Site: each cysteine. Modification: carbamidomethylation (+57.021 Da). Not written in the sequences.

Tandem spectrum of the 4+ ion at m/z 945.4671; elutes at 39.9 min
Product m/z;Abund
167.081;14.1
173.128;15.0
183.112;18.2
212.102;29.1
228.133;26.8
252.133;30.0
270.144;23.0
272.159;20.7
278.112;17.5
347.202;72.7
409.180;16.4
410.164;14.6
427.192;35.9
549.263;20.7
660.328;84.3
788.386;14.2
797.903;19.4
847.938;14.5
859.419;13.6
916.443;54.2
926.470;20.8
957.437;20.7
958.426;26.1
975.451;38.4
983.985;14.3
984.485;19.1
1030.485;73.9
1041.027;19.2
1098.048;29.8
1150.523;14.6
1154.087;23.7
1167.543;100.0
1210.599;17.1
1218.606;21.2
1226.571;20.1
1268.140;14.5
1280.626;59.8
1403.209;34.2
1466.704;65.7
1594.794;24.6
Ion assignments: y11 (1167.543) | y6 (660.328) | y10 (1030.485) | y3 (347.202) | y13 (1466.704) | y12 (1280.626) | y9 (916.443) | b9 (975.451) | internal NPNT (427.192) | internal PAT-H2O (252.133) | internal NP (212.102) | internal LN (228.133) | b9-NH3 (958.426) | y14 (1594.794) | y21 2+ (1154.087) | internal PAT (270.144) | y22 2+ (1218.606) | y17 2+ (926.470) | b3 (272.159) | b5 (549.263) | b9-H2O (957.437) | b12-H2O (1226.571) | y14 2+ (797.903) | y18 2+ isotope (984.485) | internal YN (278.112) | y11-NH3 (1150.523) | y23 2+ (1268.140) | y18 2+ (983.985) | y7 (788.386) | y8 (859.419)
Top candidate: IGTYNPNTNPATVELNLDSAVKWLHNGAQPTDTAR, 99%
Mods: none
Molecular formula: C164H256N48O55
Monoisotopic mass: 3777.8711 Da
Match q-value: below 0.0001
Protein: Small ribosomal subunit protein bS16 (rpsP, A5FKD9)
Protein positions: 37-71
Organism: Flavobacterium johnsoniae

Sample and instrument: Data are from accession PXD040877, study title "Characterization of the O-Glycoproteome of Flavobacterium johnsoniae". Sample origin: Flavobacterium johnsoniae UW101. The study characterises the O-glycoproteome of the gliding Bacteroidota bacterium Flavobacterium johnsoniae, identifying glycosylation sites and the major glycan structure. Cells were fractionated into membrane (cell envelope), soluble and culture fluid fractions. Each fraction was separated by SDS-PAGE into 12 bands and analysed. The sample: strain: UW101; material: soluble fraction; extract: SDS-PAGE gel bands, trypsin digest. For digestion, trypsin was used. The instrument was Orbitrap Fusion Lumos.